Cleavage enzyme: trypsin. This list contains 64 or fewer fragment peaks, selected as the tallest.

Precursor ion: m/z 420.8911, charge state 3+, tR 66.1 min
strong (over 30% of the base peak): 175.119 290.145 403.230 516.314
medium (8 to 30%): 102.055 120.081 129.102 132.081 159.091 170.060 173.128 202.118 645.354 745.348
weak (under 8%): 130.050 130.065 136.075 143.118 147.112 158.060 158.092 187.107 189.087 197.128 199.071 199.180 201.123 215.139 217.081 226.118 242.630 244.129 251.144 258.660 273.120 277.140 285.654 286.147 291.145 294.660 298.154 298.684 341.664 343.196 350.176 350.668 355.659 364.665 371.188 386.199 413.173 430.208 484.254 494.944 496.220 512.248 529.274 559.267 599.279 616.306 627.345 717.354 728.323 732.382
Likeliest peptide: WKDVSEIIDR
Match confidence: 99%
Modified residues: none; Molecular formula: C56H89N15O18; Calculated mass: 1259.6510 Da; Error: +0.4 ppm; Intensity explained: 67%; Bond coverage: 8 of 9; Neutral mass: 1259.651 Da
Fragment assignments: y3 403.23 | y1 175.12 | y4 516.31 | y2 290.15 | W immonium 159.09 | E immonium 102.06 | b6 745.35 | y5 645.35 | y3++ 202.12 | y5-H2O 627.35 | y2-NH3 273.12 | b2-NH3 298.15 | SE-H2O internal 199.07 | b6-NH3 728.32 | y4++ 258.66 | y6 732.38 | SE internal 217.08 | b4 529.27 | b2++ 158.09 | b5 616.31 | VS internal 187.11 | b4-NH3 512.25 | y3-NH3 386.20 | a6 717.35 | b5-NH3 599.28 | b3 430.21 | KDV internal 343.20 | SE-CO internal 189.09 | KD internal 244.13 | b6-NH3++ 364.67